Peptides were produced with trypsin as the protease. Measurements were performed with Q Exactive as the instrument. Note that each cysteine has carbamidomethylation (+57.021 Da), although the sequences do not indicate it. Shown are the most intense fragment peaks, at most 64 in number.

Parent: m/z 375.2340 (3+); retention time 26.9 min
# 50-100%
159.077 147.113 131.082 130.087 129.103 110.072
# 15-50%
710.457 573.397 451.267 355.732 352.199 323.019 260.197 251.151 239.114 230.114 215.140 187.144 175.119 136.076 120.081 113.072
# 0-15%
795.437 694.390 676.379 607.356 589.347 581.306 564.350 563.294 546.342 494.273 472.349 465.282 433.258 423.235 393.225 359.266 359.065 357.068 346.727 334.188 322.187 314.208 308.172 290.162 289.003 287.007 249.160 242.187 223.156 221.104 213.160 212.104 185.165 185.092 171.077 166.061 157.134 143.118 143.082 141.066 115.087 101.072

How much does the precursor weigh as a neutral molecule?
1122.680 Da, where the mass equals 3 times (m/z − 1.00728).

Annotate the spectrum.
110.072 is immonium H | 115.087 is internal-AA-CO | 129.103 is y(1)-H2O | 130.087 is y(1)-NH3 | 131.082 is a(2) | 141.066 is b(2)-H2O | 143.082 is internal-AA | 147.113 is y(1) | 159.077 is b(2) | 185.165 is internal-LV-CO | 187.144 is internal-TL-CO | 212.104 is b(3)-H2O | 213.160 is internal-LV | 215.140 is internal-TL | 221.104 is internal-HT-H2O | 223.156 is internal-LH-CO | 230.114 is b(3) | 239.114 is internal-HT | 242.187 is y(2)-H2O | 251.151 is internal-LH | 260.197 is y(2) | 314.208 is internal-TLV | 322.187 is internal-ALH | 334.188 is internal-LHT-H2O | 346.727 is y(6)-H2O++ | 352.199 is internal-LHT | 355.732 is y(6)++ | 359.266 is y(3) | 393.225 is internal-AALH | 423.235 is internal-ALHT | 451.267 is internal-HTLV | 465.282 is internal-LHTL | 472.349 is y(4) | 573.397 is y(5) | 710.457 is y(6)

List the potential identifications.
ASAALHTLVLK (prob. 0.99)